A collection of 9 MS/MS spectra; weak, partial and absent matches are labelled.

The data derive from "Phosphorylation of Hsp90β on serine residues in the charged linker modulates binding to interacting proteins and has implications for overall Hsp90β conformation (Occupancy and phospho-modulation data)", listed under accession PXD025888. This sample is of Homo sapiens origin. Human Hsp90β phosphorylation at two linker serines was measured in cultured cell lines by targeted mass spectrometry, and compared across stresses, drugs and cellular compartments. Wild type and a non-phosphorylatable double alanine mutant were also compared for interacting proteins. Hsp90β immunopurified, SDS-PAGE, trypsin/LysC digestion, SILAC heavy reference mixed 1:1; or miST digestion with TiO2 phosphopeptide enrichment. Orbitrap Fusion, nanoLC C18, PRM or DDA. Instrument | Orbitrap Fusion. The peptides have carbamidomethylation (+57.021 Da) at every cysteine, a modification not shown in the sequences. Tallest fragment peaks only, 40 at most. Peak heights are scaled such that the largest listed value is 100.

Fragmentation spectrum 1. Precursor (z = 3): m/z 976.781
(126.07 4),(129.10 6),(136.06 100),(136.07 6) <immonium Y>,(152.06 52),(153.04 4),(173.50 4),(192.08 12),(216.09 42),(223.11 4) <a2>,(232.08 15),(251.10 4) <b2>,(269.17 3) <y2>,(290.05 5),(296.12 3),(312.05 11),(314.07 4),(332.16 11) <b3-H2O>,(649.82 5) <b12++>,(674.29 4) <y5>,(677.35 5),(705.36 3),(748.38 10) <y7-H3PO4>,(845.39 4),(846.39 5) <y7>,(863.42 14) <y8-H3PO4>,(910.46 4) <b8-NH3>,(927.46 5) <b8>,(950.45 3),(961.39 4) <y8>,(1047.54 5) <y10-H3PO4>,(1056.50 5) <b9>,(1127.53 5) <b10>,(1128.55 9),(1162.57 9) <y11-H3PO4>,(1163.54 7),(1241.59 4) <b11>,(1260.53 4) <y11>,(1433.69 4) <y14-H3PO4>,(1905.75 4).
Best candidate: YSVLQQHAEANGVDGVDALDTAS(ph)HTNK(+8) (prob. 0.70); else YSVLQQHAEANGVDGVDALDTASHT(ph)NK(+8) (prob. 0.20); else YSVLQQHAEANGVDGVDALDT(ph)ASHTNK(+8) (prob. 0.05)
The fragments leave the site open.
Taxon: Homo sapiens

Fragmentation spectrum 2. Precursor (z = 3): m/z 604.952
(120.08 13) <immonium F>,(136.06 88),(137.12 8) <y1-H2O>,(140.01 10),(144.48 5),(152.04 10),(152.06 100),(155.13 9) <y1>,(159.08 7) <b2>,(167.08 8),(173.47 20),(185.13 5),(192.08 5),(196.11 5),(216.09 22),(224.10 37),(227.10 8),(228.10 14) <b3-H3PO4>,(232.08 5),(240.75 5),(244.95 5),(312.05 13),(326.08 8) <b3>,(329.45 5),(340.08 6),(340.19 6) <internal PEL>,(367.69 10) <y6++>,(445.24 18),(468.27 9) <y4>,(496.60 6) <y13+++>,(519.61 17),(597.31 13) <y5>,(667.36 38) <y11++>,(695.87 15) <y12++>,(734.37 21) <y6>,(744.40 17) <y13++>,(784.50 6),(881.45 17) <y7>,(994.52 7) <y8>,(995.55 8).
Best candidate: TGS(ph)PGPELLFHEGQQK(+8) (prob. 0.95)
Intensity explained: 35% | Cleavages seen: 10 of 15 | Taxon: Homo sapiens

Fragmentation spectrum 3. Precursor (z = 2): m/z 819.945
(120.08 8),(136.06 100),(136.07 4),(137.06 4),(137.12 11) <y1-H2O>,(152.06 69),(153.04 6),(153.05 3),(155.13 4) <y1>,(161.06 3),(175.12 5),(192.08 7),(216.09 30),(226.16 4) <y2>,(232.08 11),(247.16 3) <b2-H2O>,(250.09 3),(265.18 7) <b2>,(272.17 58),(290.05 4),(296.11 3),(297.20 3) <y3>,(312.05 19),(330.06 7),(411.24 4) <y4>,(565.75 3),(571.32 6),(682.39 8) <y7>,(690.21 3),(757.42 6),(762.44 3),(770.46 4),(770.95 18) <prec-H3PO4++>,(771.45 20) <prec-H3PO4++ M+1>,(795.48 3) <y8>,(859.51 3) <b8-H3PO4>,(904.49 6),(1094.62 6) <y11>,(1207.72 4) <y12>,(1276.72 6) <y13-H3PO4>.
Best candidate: K(+8)QS(ph)LGELIGTLNAAK(+8) (prob. 0.99)
Intensity explained: 22% | Cleavages seen: 9 of 14 | Taxon: Homo sapiens

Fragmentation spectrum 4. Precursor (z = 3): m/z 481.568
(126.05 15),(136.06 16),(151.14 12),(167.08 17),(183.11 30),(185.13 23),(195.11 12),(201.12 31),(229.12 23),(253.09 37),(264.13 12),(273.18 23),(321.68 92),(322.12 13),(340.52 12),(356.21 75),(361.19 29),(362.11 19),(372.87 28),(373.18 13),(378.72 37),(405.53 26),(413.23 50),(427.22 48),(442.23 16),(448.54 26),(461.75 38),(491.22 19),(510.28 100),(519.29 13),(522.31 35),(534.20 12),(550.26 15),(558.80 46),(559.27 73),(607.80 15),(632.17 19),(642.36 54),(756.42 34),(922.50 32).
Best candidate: not identified

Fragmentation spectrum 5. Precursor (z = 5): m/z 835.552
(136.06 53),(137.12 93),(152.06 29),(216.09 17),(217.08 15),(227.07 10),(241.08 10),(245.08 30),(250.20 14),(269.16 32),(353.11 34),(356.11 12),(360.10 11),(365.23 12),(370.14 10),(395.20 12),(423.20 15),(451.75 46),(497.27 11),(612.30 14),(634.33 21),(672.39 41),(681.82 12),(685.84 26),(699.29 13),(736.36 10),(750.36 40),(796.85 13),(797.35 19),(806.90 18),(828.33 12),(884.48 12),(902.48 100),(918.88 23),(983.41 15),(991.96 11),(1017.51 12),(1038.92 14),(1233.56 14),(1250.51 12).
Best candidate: no reliable match

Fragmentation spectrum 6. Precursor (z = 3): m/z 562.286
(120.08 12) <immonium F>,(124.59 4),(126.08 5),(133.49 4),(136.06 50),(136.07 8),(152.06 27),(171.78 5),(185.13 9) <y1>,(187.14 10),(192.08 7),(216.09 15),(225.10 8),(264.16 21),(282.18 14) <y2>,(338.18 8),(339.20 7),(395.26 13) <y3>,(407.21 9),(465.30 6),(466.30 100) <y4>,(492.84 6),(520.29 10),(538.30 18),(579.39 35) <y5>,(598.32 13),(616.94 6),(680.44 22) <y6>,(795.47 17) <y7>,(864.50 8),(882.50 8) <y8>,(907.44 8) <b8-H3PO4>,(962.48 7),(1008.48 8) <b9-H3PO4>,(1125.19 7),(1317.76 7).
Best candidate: R(+10)K(+8)S(ph)FDASDTLALPR(+10) (prob. 0.75); else R(+10)K(+8)SFDAS(ph)DTLALPR(+10) (prob. 0.25)
The fragments leave the site open.
Taxon: Homo sapiens

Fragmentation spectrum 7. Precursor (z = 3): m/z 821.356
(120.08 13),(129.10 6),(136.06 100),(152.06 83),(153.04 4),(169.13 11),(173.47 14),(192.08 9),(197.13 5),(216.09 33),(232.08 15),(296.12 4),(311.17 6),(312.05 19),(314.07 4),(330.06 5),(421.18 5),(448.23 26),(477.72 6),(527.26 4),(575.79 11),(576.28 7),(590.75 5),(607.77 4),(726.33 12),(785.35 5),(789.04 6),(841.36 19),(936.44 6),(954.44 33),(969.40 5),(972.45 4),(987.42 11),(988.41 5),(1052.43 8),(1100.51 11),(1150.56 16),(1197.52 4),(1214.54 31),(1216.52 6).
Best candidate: unknown

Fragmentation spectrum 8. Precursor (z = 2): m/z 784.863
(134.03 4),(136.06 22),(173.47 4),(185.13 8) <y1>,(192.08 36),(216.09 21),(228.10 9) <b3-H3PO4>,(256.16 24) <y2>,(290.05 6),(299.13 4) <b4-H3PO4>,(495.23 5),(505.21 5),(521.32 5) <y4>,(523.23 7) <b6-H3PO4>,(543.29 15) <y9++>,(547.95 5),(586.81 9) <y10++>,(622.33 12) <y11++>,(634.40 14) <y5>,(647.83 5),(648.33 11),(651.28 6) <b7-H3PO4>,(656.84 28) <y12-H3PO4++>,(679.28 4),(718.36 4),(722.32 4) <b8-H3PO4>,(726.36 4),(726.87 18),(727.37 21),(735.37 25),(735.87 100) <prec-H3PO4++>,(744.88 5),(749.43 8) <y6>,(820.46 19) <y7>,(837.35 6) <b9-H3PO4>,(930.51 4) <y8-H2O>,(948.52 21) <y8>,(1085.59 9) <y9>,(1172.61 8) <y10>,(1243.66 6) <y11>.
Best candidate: SAS(ph)ASHQADIK(+8)EAR(+10) (prob. 0.90); else S(ph)ASASHQADIK(+8)EAR(+10) (prob. 0.05)
The fragments leave the site open.
Intensity explained: 61% | Cleavages seen: 10 of 13 | Taxon: Homo sapiens

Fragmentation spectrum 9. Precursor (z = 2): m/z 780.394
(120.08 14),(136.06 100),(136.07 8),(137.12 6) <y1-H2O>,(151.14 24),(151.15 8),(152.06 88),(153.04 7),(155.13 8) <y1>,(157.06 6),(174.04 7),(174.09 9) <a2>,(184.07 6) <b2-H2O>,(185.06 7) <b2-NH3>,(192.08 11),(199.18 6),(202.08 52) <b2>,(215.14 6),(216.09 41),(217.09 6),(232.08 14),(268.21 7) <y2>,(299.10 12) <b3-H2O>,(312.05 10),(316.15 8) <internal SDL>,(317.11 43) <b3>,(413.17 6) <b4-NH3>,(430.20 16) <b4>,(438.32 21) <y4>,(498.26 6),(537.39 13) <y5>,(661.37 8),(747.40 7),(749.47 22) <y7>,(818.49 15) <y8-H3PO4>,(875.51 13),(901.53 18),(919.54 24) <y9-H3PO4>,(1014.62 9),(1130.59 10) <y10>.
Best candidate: NSDLLTS(ph)PDVGLLK(+8) (prob. 0.98)
Intensity explained: 40% | Cleavages seen: 8 of 13 | Taxon: Homo sapiens